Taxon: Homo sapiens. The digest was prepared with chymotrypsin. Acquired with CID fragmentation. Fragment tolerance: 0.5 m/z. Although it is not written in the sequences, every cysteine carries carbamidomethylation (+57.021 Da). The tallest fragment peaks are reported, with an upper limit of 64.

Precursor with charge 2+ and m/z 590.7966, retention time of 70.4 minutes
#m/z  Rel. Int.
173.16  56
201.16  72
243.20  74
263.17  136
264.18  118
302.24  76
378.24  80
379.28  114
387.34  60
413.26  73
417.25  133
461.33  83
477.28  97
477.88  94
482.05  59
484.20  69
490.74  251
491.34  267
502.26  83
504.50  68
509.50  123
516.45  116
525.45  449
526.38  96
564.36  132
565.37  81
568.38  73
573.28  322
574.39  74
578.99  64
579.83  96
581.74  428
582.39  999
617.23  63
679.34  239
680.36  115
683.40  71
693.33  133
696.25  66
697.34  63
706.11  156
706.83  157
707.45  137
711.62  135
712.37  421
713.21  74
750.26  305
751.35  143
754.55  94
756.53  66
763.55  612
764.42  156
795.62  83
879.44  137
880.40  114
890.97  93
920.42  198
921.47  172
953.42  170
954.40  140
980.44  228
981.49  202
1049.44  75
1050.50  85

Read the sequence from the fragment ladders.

The precursor at m/z 590.7966 with charge 2+ has a neutral mass of 1179.579 Da.

Reading the y ions from the C-terminus, with water plus a proton (19.018) as the start:
y ion 417.25: +398.23 = a gap, not read here
y ion 564.36: +147.11 = F
y ion 679.34: +114.98 = D
y ion 750.26: +70.92 = A
y ion 879.44: +129.18 = E
y ion 980.44: +101.00 = T
Final y -> MH+: 200.15 = a gap (could be A + E, or L/I + S, or T + V, in either order)

From a start of one proton (1.007), the b ions read from the N-terminal end:
b2 201.16: +200.15 = a gap (could be A + E, or L/I + S, or T + V, in either order)
b3 302.24: +101.08 = T
b5 502.26: +200.02 = a gap (could be A + E, or L/I + S, or T + V, in either order)
b6 617.23: +114.97 = D
b8 920.42: +303.19 = a gap (could be F + R, or M(+15.99) + R, in either order)
b9 1049.44: +129.02 = E
Spacing between the final b ion and MH+ minus water: 113.14 = L/I

Joining the ladders at b 920.42 and y 417.25: 156.08 = R

Reading, N- to C-terminus: [200.15 Da]TEADFREL (unresolved stretches are given as masses). Any L could be I.

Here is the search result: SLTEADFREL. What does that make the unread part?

Gap 200.15 -> SL (200.116)
Peptide mass: 1179.577 Da (calculated).

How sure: 99%
Peak annotations: [(417.25, "y3 +REL"), (564.36, "y4 +F"), (679.34, "y5 +D"), (750.26, "y6 +A"), (879.44, "y7 +E"), (980.44, "y8 +T"), (490.74, "y8(2+)"), (201.16, "b2 +SL"), (302.24, "b3 +T"), (502.26, "b5 +EA"), (617.23, "b6 +D"), (920.42, "b8 +FR"), (1049.44, "b9 +E"), (525.45, "b9(2+)"), (243.20, "y2-H2O"), (413.26, "b4-H2O"), (484.20, "b5-H2O"), (173.16, "a2"), (581.74, "parent-H2O(2+)"), (680.36, "y5 isotope"), (751.35, "y6 isotope")]